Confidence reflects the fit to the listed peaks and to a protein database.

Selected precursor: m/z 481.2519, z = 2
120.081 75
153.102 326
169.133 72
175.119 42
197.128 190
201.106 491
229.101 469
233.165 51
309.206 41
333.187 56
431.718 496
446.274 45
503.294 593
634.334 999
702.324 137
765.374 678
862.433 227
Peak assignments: 175.12 is y1 | 333.19 is y3 | 446.27 is y4 | 503.29 is y5 | 634.33 is y6 | 765.37 is y7 | 862.43 is y8 | 431.72 is y8++ | 197.13 is b2 | 169.13 is a2 | 201.11 is internal PM-CO | 229.10 is internal PM
Leading candidate: VPMMGITGR
Confidence in the match: firm
Mods: none
Chemical formula: C40H72N12O11S2
Share of listed intensity explained: 87%
Cleavages seen: 7 of 8
Observed mass: 960.489 Da
Order not fixed by the main ion series: T7-G8

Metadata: Enzymatic digestion was performed using trypsin. Instrument of acquisition: Q Exactive Plus.